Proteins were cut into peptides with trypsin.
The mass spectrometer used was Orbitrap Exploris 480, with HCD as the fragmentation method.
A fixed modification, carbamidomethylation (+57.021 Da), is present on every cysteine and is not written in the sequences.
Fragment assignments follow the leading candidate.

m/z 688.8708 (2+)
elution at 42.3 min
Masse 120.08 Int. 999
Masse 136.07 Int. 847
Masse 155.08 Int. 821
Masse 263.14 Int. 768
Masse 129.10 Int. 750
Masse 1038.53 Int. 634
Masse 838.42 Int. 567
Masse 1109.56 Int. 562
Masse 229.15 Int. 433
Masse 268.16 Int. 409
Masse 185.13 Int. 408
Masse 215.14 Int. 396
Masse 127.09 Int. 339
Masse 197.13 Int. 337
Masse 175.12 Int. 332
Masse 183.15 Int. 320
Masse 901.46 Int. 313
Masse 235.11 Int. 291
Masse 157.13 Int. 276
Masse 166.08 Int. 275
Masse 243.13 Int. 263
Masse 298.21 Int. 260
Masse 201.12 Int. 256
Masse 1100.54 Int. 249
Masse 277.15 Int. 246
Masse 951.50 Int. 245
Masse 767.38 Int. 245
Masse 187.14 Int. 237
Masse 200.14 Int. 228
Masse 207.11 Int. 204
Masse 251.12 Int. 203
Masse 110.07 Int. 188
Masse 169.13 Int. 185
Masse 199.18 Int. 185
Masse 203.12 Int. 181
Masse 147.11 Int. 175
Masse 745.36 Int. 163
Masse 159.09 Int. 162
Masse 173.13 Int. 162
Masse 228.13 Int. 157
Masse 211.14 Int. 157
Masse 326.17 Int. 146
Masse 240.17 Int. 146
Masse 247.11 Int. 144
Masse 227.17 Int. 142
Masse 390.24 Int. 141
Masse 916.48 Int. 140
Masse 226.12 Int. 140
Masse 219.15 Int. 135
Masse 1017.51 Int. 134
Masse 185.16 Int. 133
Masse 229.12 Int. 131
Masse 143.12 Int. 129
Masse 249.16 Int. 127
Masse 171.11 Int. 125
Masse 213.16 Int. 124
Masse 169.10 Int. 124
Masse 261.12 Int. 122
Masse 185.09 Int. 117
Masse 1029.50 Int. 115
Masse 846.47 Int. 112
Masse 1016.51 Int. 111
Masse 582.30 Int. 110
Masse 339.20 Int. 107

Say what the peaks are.
* 175.12 = y1 +R
* 767.38 = y6
* 838.42 = y7 +A
* 951.50 = y8 +I
* 1038.53 = y9 +S
* 1109.56 = y10 +A
* 155.08 = b2 +GP
* 268.16 = b3 +I
* 339.20 = b4 +A
* 127.09 = a2
* 240.17 = a3
* 136.07 = imm(Y)

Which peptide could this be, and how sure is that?
GPIASIAYQGLMR
Confidence: near certain, 99%

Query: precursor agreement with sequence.
Referenced to the computed m/z of 688.8714, the error is -0.8 ppm.

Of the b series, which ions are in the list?
b2, b3 and b4.

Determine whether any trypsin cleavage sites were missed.
Zero.